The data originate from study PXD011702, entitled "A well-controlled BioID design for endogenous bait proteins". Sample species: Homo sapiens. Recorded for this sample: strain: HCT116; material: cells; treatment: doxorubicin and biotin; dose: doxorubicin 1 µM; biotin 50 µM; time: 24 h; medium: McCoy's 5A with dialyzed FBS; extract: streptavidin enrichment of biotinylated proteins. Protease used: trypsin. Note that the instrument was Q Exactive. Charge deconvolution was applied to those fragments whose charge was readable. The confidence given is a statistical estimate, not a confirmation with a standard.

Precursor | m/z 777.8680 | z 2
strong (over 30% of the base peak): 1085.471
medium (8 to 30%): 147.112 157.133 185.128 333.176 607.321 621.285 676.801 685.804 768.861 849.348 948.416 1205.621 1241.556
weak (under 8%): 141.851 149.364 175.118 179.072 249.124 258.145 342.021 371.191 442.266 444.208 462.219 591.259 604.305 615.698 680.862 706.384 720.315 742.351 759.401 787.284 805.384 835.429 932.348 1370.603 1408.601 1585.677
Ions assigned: {"147.112": "y_1", "157.133": "a_2", "185.128": "b_2", "258.145": "y_2-H2O", "333.176": "y_3", "371.191": "b_4", "444.208": "y_4-H2O", "462.219": "y_4", "591.259": "y_5", "607.321": "b_6", "621.285": "y_11++", "676.801": "y_12-H2O++", "685.804": "y_12++", "706.384": "b_7", "742.351": "y_13++", "768.861": "prec-H2O++", "835.429": "b_8", "849.348": "y_7", "948.416": "y_8", "1085.471": "y_9", "1241.556": "y_11", "1370.603": "y_12", "1408.601": "b_13"}
Call: ALEGVHVEEEEGEK, probability 0.99
Molecular formula: C65H103N17O27; Calculated monoisotopic mass: 1553.7209 Da; Share of listed intensity explained: 83%; Bond coverage: 12 of 13; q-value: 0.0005; Source protein: Nuclear autoantigenic sperm protein (NASP, P49321)